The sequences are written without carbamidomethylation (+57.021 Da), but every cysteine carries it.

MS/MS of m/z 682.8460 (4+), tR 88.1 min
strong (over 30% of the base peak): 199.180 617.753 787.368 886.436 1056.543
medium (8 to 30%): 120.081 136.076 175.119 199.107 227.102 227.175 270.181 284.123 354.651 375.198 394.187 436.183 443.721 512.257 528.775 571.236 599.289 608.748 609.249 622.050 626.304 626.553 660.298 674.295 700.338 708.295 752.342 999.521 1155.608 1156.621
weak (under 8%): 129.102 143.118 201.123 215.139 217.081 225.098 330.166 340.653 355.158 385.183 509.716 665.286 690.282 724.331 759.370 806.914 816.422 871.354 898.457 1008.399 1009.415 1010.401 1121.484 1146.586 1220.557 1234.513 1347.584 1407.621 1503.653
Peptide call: LLPEGATDHYFTDLVGLVSTSHAER
Certainty: confident, 99%
Alternative assignments: none found
Modifications: none
Elemental formula: C121H186N32O40
Mass error: +1.6 ppm
Bonds covered: 13 of 24
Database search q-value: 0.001
Protein's organism: Saccharomyces cerevisiae
Observed mass: 2727.355 Da
Peptide ends: one end was not made by the enzyme
Residues the ladder does not order: P3-E4, G5-Y10, F11-L14, A23-E24
Matched peaks: 120.081 = imm. F, 136.076 = imm. Y, 175.119 = y1, 199.107 = int. PE-28, 199.180 = a2, 217.081 = int. TD, 225.098 = int. SH, 227.102 = int. PE, 227.175 = b2, 270.181 = int. LVG, 284.123 = int. PEG, 330.166 = int. TDL, 375.198 = y3, 385.183 = y7-18^2+, 394.187 = y7^2+, 443.721 = y8^2+, 512.257 = y4, 528.775 = y10^2+, 571.236 = int. PEGATD, 599.289 = y5, 626.304 = y23^4+, 626.553 = y23^4+ 13C, 700.338 = y6, 759.370 = y21^3+, 787.368 = y7, 816.422 = y15^2+, 886.436 = y8, 999.521 = y9, 1056.543 = y10, 1155.608 = y11, 1156.621 = y11 13C

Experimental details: Species: Saccharomyces cerevisiae. The sample: strain: BY4742 derivative; material: purified oligosaccharyltransferase complex; genotype: OST3 complex only (ost6 deletion, OST3 overexpression, OST4-1D4 tag); extract: tryptic peptides, EndoH deglycosylated. Protease: trypsin. Instrument: Q Exactive, HCD.